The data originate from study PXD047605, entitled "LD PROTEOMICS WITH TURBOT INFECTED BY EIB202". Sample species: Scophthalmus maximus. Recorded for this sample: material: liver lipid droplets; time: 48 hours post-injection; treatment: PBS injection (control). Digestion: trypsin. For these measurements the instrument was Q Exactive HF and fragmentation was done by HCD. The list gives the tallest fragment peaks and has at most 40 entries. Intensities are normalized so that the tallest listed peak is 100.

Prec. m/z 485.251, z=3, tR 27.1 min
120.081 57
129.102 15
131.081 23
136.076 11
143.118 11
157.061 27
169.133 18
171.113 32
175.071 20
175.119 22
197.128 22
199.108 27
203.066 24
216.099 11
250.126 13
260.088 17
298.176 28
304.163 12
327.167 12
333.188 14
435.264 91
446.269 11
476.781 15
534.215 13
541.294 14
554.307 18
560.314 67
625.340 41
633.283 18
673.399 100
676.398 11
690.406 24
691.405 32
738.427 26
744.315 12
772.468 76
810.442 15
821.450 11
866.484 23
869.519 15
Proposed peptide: SDGLSQQLAELHR
Confidence: near certain, 99%
Modifications: none
Monoisotopic mass: 1452.7321 Da
Explained intensity: 20%
Backbone bonds with an ion: 8 of 12
Stretches of unproven order: S1-D2, S5-Q6, E10-H12
Marked peaks: 175.071 a(2); 175.119 y(1); 203.066 b(2); 260.088 b(3); 541.294 y(9) 2+; 554.307 y(4); 625.340 y(5); 738.427 y(6); 866.484 y(7)